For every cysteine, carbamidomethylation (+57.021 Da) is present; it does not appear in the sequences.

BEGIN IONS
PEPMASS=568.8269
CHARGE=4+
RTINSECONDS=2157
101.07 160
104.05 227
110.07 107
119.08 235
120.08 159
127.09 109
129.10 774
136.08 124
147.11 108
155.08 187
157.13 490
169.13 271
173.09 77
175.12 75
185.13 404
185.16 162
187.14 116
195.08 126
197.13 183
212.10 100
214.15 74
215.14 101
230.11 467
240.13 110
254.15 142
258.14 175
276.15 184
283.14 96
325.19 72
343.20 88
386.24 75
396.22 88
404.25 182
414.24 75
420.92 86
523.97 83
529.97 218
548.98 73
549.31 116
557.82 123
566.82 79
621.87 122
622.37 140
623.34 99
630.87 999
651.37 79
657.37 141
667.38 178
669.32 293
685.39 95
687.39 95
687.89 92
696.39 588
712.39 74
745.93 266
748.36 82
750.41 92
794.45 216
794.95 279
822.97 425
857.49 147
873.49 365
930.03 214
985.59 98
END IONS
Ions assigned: y10++ 630.87, y1-H2O 129.10, y11++ 696.39, a2 157.13, int TQ 230.11, y14++ 822.97, b2 185.13, y15++ 873.49, y13++ 13C 794.95, int PV-CO 169.13, y12++ 745.93, Imm-M 104.05, y13+++ 529.97, y13++ 794.45, y16++ 930.03, int GP 155.08, y2 276.15, int PV 197.13, y3 404.25, b7-H2O 667.38, y2-H2O 258.14, Imm-Q 101.07, int GPV 254.15, y10-H2O++ 13C 622.37, Imm-Y 136.08, y10-H2O++ 621.87, y14+++ 13C 549.31, int LT-CO 187.14, int GP-CO 127.09, y1 147.11, int LT 215.14, int TQ-H2O 212.10, y11-H2O++ 687.39, y11-NH3++ 687.89, b4-H2O 396.22, int TQL 343.20, y10+++ 420.92, int AT 173.09, y3-H2O 386.24, b4 414.24, y14+++ 548.98, int TQL-H2O 325.19
Peptide: LATQLTGPVMPVRNVYKKEK (very strong)
Mods: none; Elemental formula: C102H174N28O28S; Calculated monoisotopic mass: 2271.2773 Da; Precursor error: +0.5 ppm; Share of listed intensity explained: 78%; Bond coverage: 11 of 19; Source protein: Large ribosomal subunit protein eL13 (RPL13, P26373)

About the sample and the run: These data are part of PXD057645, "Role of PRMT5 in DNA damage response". Sample source (organism): Homo sapiens. Digestion of the proteins employed trypsin. For these measurements the instrument was Orbitrap Exploris 240 and fragmentation was done by HCD.